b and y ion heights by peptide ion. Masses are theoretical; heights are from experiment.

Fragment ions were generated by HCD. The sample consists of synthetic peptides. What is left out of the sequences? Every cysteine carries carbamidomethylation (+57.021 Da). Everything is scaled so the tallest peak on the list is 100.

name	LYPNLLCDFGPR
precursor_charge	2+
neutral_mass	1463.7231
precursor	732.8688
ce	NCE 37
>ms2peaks
175.119: 10 (y1)
272.172: 6 (y2)
277.155: 6 (b2)
329.193: 19 (y3)
476.262: 100 (y4)
591.289: 19 (y5)
594.795: 10 (y10 2+)
751.319: 96 (y6)
864.403: 86 (y7)
977.487: 68 (y8)
1091.530: 73 (y9)
1188.583: 91 (y10)

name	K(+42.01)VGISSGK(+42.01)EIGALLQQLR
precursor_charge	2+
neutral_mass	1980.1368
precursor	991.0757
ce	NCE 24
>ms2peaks
175.119: 19 (y1)
270.181: 38 (b2)
288.203: 14 (y2)
327.203: 31 (b3)
416.262: 27 (y3)
440.287: 41 (b4)
527.319: 16 (b5)
544.320: 48 (y4)
614.351: 7 (b6)
657.404: 47 (y5)
671.372: 7 (b7)
770.488: 37 (y6)
827.978: 2 (y15 2+)
847.478: 4 (b16 2+)
856.489: 43 (y16 2+)
898.547: 100 (y8)
906.023: 6 (y17 2+)
970.520: 31 (b9)
1011.631: 42 (y9)
1083.604: 42 (b10)
1140.674: 49 (y10)
1211.663: 16 (b12)
1310.779: 14 (y11)
1324.747: 18 (b13)
1367.801: 31 (y12)
1437.831: 18 (b14)
1454.833: 42 (y13)
1541.865: 90 (y14)
1565.890: 7 (b15)
1654.949: 3 (y15)
1693.948: 3 (b16)
1711.970: 28 (y16)

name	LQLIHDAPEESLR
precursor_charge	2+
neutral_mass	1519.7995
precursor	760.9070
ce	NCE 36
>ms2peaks
175.119: 17 (y1)
242.150: 100 (b2)
355.234: 33 (b3)
375.235: 8 (y3)
504.278: 10 (y4)
527.252: 27 (y9 2+)
720.404: 3 (b6)
730.373: 31 (y6)
801.410: 79 (y7)
916.437: 45 (y8)
1053.496: 51 (y9)
1166.580: 15 (y10)
1279.664: 9 (y11)

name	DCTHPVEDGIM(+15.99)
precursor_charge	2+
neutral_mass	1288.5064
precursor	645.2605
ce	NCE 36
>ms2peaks
166.053: 100 (y1)
276.065: 2 (b2)
279.137: 5 (y2)
514.171: 23 (b4)
611.224: 2 (b5)
710.293: 6 (b6)
839.335: 5 (b7)
954.362: 4 (b8)
1011.384: 20 (b9)
1124.468: 6 (b10)

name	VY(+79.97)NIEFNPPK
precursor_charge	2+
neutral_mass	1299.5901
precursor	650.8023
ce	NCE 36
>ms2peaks
147.113: 14 (y1)
244.166: 27 (y2)
341.218: 100 (y3)
343.105: 32 (b2)
455.261: 10 (y4)
457.148: 36 (b3)
570.232: 5 (b4)
602.330: 5 (y5)
699.275: 3 (b5)
731.372: 13 (y6)
844.456: 5 (y7)
958.499: 8 (y8)
1201.529: 5 (y9)

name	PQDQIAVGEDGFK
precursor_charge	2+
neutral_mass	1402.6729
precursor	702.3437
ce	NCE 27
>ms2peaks
147.113: 11 (y1)
226.119: 72 (b2)
341.146: 39 (b3)
351.203: 33 (y3)
466.230: 17 (y4)
469.204: 44 (b4)
582.288: 39 (b5)
652.294: 83 (y6)
653.325: 33 (b6)
653.817: 11 (y12 2+)
751.362: 39 (y7)
752.394: 28 (b7)
822.399: 100 (y8)
935.483: 33 (y9)
1053.485: 6 (b10)
1063.542: 17 (y10)
1178.569: 78 (y11)
1306.627: 11 (y12)

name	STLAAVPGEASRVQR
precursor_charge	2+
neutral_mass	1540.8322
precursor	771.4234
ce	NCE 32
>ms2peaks
175.119: 14 (y1)
373.208: 29 (b4)
444.245: 43 (b5)
500.270: 57 (y9 2+)
999.533: 100 (y9)